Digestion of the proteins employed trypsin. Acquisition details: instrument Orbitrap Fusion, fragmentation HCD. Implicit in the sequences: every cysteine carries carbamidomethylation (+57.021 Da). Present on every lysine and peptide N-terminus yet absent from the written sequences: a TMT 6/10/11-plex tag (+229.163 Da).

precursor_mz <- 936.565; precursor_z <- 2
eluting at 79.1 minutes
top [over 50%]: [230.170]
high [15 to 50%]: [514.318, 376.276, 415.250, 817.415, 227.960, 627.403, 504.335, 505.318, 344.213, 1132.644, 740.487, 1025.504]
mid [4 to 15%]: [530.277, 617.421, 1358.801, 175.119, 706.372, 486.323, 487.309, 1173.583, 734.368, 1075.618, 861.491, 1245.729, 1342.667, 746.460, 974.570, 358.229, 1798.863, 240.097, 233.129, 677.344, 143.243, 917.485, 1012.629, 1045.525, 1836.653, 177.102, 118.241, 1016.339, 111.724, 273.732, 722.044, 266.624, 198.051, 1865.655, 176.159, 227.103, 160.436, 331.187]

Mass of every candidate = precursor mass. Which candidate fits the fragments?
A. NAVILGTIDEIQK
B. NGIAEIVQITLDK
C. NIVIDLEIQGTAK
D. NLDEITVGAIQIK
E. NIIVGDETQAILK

Pick A, NAVILGTIDEIQK. Matched b and y ion counts: 15 for A, 4 for B, 2 for C, 3 for D and 2 for E.

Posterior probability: 99%
Fragment annotation: [(230.170, "cleaved tag"), (344.213, "b1"), (376.276, "y1"), (415.250, "b2"), (486.323, "a3"), (487.309, "y2-NH3"), (504.335, "y2"), (514.318, "b3"), (617.421, "y3"), (627.403, "b4"), (740.487, "b5"), (746.460, "y4"), (861.491, "y5"), (974.570, "y6"), (1075.618, "y7"), (1132.644, "y8"), (1245.729, "y9"), (1358.801, "y10")]